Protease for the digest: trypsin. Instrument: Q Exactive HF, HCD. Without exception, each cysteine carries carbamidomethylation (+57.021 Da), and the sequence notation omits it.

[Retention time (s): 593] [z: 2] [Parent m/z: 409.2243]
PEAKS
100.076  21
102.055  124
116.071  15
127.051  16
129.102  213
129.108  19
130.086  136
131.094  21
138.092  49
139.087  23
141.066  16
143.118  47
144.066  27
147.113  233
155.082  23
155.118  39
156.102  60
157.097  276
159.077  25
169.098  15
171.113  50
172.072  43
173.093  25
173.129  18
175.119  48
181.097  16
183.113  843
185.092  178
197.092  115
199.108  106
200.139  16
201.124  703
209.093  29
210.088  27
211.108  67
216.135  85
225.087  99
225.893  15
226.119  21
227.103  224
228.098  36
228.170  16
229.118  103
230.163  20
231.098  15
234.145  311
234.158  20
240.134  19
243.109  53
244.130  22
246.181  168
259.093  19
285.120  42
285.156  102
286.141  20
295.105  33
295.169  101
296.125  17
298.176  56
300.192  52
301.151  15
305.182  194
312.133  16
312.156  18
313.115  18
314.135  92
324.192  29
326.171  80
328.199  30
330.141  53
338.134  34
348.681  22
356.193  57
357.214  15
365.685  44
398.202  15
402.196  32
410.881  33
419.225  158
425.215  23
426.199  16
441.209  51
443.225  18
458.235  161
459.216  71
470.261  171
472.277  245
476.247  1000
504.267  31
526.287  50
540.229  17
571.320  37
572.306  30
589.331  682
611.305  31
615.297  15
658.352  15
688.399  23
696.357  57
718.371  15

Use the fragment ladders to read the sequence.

Charge 2+ and m/z 409.2243 put the neutral mass of the precursor at 816.434 Da.

Start at 19.018 (water plus a proton) and follow the y series from the C-terminus:
y1 147.113: +128.095 = K
y2 234.145: +87.032 = S
y3 305.182: +71.037 = A
y4 419.225: +114.043 = N
y5 476.247: +57.022 = G
y6 589.331: +113.084 = L/I
y7 688.399: +99.068 = V
End of the y ladder to MH+: 129.04 = E

The peptide in the match is EVLGNASK, at 816.434 Da by calculation. The mass differences alone cannot distinguish L from I.

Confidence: 0.99
What each peak is:
y5	476.25
a2	201.12
y6	589.33
y2	234.15
y1	147.11
y1-H2O	129.10
y3	305.18
y5-H2O	458.24
y4	419.23
y1-NH3	130.09
a1	102.06
b2	229.12
internal-LGN	285.16
y6²⁺	295.17
y2-H2O	216.14
y5-NH3	459.22
b2-H2O	211.11
internal-LGNA	356.19
internal-GNA	243.11
internal-GNAS	330.14
internal-LG	171.11
internal-LG-CO	143.12
internal-GN	172.07
y6-H2O	571.32
y4-NH3	402.20
y6-NH3	572.31
b3-H2O	324.19
internal-AS	159.08
y7	688.40
internal-AS-H2O	141.07